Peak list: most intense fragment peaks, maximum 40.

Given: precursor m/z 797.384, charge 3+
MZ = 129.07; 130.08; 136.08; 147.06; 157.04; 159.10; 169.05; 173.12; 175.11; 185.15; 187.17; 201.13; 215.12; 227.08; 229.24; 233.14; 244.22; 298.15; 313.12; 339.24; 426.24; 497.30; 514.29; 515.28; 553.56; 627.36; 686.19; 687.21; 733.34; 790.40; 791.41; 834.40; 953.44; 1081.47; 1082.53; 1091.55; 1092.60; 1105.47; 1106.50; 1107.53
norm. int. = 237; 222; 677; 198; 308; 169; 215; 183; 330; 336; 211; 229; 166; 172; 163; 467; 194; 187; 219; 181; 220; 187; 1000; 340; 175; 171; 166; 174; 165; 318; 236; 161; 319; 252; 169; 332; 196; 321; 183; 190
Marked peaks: none
What it could be: no peptide assigned

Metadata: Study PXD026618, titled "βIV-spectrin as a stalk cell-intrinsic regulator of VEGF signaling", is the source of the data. Sample species: Mus musculus. Sample conditions: material: endothelial cells. The instrument was Orbitrap Fusion Lumos. The fragment scans are low resolution (about ±0.5 m/z).